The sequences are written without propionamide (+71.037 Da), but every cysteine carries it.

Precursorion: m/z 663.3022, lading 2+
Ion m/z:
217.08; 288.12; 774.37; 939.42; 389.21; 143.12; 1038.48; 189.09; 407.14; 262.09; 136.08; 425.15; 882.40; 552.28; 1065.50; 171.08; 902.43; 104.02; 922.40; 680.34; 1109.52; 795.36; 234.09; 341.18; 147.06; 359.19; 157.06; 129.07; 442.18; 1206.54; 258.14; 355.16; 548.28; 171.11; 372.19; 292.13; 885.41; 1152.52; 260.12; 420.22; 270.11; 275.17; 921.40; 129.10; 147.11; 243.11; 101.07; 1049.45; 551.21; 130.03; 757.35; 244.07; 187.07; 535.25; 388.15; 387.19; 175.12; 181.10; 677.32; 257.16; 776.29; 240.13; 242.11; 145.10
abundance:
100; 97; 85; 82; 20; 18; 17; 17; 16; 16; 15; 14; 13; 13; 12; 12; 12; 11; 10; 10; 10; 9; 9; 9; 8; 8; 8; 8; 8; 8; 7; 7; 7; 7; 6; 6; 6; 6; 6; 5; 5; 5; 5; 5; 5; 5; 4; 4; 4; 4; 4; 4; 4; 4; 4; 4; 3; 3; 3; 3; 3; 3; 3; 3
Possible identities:
1. TDAVGSDQYNQK, almost certain, 99%
Elemental formula: C54H84N16O23; Share of listed intensity explained: 64%; Bond coverage: 10 of 11; Peptide ends: one end was not made by the enzyme; Order not fixed by the main ion series: T1-D2
Fragment annotation: 101.07 is imm. Q, 129.10 is y1-H2O, 136.08 is imm. Y, 143.12 is int(AV-CO), 147.11 is y1, 171.11 is int(AV), 187.07 is int(DA), 189.09 is a2, 217.08 is b2, 243.11 is int(NQ), 257.16 is y2-H2O, 258.14 is y2-NH3, 260.12 is a3, 270.11 is b3-H2O, 275.17 is y2, 288.12 is b3, 292.13 is int(QY), 359.19 is a4, 372.19 is y3-NH3, 387.19 is b4, 388.15 is int(GSDQ), 389.21 is y3, 535.25 is y4-NH3, 552.28 is y4, 680.34 is y5, 795.36 is y6, 882.40 is y7, 921.40 is y8-H2O, 922.40 is y8-NH3, 939.42 is y8, 1038.48 is y9, 1109.52 is y10, 1206.54 is y11-H2O

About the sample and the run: For digestion, trypsin was used. Data acquired on Q Exactive.